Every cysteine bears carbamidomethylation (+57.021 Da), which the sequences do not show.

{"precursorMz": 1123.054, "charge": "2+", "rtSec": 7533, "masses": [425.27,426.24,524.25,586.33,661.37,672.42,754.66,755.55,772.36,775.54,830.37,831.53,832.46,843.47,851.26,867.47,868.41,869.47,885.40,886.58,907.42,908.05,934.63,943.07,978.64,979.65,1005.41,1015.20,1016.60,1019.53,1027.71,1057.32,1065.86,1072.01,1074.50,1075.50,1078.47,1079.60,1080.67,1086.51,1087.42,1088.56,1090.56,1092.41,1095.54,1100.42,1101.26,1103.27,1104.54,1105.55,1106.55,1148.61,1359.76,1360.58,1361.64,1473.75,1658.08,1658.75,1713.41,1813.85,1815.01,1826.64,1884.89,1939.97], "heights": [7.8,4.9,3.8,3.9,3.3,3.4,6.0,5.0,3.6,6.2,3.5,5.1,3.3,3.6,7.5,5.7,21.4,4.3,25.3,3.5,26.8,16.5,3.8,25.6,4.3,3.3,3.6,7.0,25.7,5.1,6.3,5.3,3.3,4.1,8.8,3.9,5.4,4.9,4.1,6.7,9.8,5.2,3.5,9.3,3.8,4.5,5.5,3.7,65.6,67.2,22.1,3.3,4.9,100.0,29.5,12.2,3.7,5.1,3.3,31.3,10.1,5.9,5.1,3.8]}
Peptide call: NVFAPNEIPDEMINEILMR (99%)
Cleavages seen: 9 of 18 | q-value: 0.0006 | Source protein: Uncharacterized protein YMR130W (YMR130W, Q04223) | Residues: 95-113 | Protein's organism: Saccharomyces cerevisiae | Observed mass: 2244.093 Da
Ion assignments:
661.37  y5
1019.53  y8
1148.61  y9
1360.58  y11
1473.75  y12
1813.85  y15
907.42  y15++
1884.89  y16
943.07  y16++
1016.60  y17++
772.36  b7
885.40  b8
1939.97  b17
867.47  b8-H2O
868.41  b8-NH3
869.47  b8-NH3 13C
886.58  b8 13C
1361.64  y11 13C
1815.01  y15 13C

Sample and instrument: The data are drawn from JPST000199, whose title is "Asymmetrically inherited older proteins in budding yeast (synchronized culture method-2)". Biological source: Saccharomyces cerevisiae. Experimental condition: run type: fraction series; material: daughter cells; time: one synchronized cell cycle from virgin G1 cells; fraction: 2. Enzymatic digestion was performed using trypsin. Data were collected on LTQ Orbitrap. Fragment m/z values are accurate only to about 0.5.